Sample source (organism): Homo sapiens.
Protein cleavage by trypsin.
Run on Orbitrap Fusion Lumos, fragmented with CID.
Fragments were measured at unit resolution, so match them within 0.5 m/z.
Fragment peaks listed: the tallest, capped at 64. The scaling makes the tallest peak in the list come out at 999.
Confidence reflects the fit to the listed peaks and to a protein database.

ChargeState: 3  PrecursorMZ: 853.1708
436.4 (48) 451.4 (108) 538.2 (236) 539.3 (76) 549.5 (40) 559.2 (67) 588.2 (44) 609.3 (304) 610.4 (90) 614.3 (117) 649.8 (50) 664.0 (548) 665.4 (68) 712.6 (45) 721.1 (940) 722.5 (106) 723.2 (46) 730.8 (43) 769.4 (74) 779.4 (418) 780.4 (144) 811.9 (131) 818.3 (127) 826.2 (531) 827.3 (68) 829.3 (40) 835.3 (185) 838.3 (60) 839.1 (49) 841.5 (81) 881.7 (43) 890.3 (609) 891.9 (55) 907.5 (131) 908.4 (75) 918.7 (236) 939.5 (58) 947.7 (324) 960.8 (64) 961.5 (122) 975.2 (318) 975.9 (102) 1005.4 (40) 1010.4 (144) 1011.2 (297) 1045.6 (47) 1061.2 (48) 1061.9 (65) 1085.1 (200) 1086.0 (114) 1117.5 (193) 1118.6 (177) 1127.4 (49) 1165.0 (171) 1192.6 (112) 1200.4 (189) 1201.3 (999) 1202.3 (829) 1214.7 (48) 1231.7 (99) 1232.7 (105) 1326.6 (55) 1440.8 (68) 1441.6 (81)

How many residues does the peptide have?
Residue count: 15.

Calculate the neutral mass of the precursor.
2556.491 Da, the result of (m/z minus 1.00728) times 3.

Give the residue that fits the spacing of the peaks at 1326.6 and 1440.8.
The observed gap, 114.2, agrees with the residue mass of asparagine (N), 114.0.

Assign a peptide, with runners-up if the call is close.
(+304.21)-MLDMK(+304.21)VNPIQGLASK(+304.21), probability 99%

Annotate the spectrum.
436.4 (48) [?] 451.4 (108) [y1+] 538.2 (236) [y2+] 539.3 (76) [y2+ isotope] 549.5 (40) [?] 559.2 (67) [y8++] 588.2 (44) [?] 609.3 (304) [y3+] 610.4 (90) [y3+ isotope] 614.3 (117) [b5++] 649.8 (50) [?] 664.0 (548) [b6++] 665.4 (68) [?] 712.6 (45) [?] 721.1 (940) [b7++] 722.5 (106) [y4+] 723.2 (46) [?] 730.8 (43) [?] 769.4 (74) [b8++] 779.4 (418) [y5+] 780.4 (144) [y5+ isotope] 811.9 (131) [?] 818.3 (127) [?] 826.2 (531) [b9++] 827.3 (68) [?] 829.3 (40) [?] 835.3 (185) [?] 838.3 (60) [?] 839.1 (49) [?] 841.5 (81) [?] 881.7 (43) [?] 890.3 (609) [b10++] 891.9 (55) [?] 907.5 (131) [y6+] 908.4 (75) [y6+ isotope] 918.7 (236) [b11++] 939.5 (58) [?] 947.7 (324) [y12++] 960.8 (64) [?] 961.5 (122) [?] 975.2 (318) [b12++] 975.9 (102) [?] 1005.4 (40) [?] 1010.4 (144) [b13++] 1011.2 (297) [?] 1045.6 (47) [?] 1061.2 (48) [?] 1061.9 (65) [?] 1085.1 (200) [?] 1086.0 (114) [?] 1117.5 (193) [y8+] 1118.6 (177) [?] 1127.4 (49) [?] 1165.0 (171) [?] 1192.6 (112) [?] 1200.4 (189) [?] 1201.3 (999) [?] 1202.3 (829) [?] 1214.7 (48) [?] 1231.7 (99) [y9+] 1232.7 (105) [?] 1326.6 (55) [b6+] 1440.8 (68) [b7+] 1441.6 (81) [?]

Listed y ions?
y1, y2, y3, y4, y5, y6, y8, y9 and y12.

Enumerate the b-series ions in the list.
b5, b6, b7, b8, b9, b10, b11, b12 and b13.

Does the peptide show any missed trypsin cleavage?
1 (after K5).

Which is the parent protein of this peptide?
Cytochrome c oxidase subunit 4 isoform 1, mitochondrial (COX4I1, P13073), residues 145 to 159.